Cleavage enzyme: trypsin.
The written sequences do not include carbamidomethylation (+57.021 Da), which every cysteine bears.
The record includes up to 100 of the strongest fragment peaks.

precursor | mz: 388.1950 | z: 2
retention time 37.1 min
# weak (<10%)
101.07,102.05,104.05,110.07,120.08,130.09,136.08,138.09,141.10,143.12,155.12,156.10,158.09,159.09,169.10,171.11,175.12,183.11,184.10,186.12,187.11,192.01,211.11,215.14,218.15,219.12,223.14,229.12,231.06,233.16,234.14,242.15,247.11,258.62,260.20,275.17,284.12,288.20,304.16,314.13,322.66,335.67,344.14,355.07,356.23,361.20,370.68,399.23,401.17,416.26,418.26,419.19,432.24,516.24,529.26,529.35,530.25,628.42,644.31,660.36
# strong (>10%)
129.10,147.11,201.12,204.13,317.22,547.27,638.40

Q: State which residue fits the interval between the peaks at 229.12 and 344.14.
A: Gap 115.02: aspartate (D), residue mass 115.03.

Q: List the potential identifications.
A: DLDDLGK
Reliability: almost certain

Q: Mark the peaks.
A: y(1) (147.11), y(2) (204.13), y(3) (317.22), y(4) (432.24), y(5) (547.27), y(6) (660.36), b(2) (229.12), b(3) (344.14), y(1)-H2O (129.10), y(1)-NH3 (130.09), y(2)-H2O (186.12), y(2)-NH3 (187.11), y(5)-H2O (529.26), y(5)-NH3 (530.25), b(2)-H2O (211.11), a(2) (201.12), int(LG-CO) (143.12), int(LG) (171.11), int(DD) (231.06), int(DDLG) (401.17)

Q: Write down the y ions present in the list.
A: y1, y2, y3, y4, y5 and y6.

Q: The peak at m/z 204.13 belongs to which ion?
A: m/z 204.13: y(2), the last 2 residues (GK), charge 1+.